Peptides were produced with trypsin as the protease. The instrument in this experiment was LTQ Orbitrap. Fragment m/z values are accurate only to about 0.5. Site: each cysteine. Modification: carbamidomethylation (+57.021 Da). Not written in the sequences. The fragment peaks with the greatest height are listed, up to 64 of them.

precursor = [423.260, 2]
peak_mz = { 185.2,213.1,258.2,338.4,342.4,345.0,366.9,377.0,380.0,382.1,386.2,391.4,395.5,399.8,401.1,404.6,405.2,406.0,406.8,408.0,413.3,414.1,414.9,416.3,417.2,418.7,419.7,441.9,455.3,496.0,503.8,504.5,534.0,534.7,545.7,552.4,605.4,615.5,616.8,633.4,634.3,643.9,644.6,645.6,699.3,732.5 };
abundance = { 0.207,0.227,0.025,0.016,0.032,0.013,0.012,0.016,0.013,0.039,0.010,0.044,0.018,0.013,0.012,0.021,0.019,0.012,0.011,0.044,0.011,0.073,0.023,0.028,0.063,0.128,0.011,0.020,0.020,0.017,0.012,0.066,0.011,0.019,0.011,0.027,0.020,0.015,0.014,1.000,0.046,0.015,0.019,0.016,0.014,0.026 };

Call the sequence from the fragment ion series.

The 2+ precursor ion, m/z 423.260, has neutral mass 844.505 Da.

Reading the y ions from the C-terminus, with water plus a proton (19.018) as the start:
y(n) 391.4: +372.4 = perhaps W + W
y(n) 504.5: +113.1 = L/I
y(n) 633.4: +128.9 = E
y(n) 732.5: +99.1 = V
From: last y ion; to: whole peptide (MH+); difference: 113.0 = L/I

Series: b; read from: N-terminus; start: a proton (1.007):
b2 213.1: +212.1 = perhaps D + P, or L/I + V (order unknown)
b3 342.4: +129.3 = E
b5 552.4: +210.0 = perhaps L/I + P (order unknown)
Gap from the last b ion to MH+ - H2O: 275.1 = perhaps C(+57.02) + D, or F + K/Q, or K/Q + M(+15.99) (order unknown)

The complement of y 391.4 lies 97.3 from b 552.4: P

Combined: LVELP[275.1]. These steps give only the mass of each gap. L = Leu or Ile.

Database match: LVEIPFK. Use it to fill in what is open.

- FK: calculated 275.163, observed 275.1
The peptide's calculated mass is 844.506 Da.

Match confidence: 99%
Peak labels: 391.4 is y3, 504.5 is y4, 633.4 is y5, 732.5 is y6, 213.1 is b2, 342.4 is b3, 552.4 is b5, 185.2 is a2, 634.3 is y5 13C